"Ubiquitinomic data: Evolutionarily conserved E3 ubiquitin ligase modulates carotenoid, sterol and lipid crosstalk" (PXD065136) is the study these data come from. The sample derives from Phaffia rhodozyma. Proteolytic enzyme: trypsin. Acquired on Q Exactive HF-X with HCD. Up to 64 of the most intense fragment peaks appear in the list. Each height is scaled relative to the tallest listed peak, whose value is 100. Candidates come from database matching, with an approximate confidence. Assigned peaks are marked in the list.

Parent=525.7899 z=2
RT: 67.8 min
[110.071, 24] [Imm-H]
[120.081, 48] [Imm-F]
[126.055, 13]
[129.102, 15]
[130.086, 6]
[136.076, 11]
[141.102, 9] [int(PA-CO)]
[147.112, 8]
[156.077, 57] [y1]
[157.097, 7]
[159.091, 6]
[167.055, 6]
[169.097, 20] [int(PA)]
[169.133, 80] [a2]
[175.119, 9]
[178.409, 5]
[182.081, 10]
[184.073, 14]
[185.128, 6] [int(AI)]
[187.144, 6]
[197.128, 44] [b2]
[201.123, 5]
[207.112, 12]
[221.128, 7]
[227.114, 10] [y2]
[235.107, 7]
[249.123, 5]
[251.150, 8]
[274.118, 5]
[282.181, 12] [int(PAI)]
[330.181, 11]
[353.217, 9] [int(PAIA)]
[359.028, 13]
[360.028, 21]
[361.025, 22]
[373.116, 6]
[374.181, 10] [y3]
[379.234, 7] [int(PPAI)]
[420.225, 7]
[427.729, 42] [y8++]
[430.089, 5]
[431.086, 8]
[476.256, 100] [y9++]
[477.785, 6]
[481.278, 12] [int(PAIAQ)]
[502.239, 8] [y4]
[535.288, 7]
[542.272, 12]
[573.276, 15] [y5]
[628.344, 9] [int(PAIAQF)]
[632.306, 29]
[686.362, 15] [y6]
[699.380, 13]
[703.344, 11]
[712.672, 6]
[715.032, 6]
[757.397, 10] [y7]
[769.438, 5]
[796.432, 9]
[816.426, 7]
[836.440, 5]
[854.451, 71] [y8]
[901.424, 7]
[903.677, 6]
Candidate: VPPAIAQFAH
Probability: 99%
Other candidates: none close
Modifications: none | Elemental formula: C50H75N13O12 | Error: -0.5 ppm | Intensity explained: 61% | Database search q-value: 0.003 | Taxon: Phaffia rhodozyma | Cleavage: one end was not made by the enzyme | Order taken from the database: none